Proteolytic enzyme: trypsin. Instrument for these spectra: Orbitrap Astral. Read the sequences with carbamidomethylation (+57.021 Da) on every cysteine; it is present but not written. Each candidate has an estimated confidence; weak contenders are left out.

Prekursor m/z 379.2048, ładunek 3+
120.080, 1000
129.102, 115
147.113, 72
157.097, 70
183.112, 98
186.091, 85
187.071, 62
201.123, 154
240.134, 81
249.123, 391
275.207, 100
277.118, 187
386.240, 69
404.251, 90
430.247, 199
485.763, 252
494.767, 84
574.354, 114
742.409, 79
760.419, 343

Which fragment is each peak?
147.11 y1
275.21 y2
404.25 y3
574.35 y5
760.42 y7
430.25 y8++
494.77 y9++
277.12 b2
129.10 y1-H2O
386.24 y3-H2O
742.41 y7-H2O
485.76 y9-H2O++
249.12 a2
157.10 internal-VG
187.07 internal-GE
120.08 immonium F

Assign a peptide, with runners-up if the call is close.
1. FEVGEGIEKK 99%

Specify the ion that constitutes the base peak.
m/z 120.080, ion immonium F, the immonium ion of phenylalanine.

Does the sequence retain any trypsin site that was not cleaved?
The number of missed sites is 1: after K9.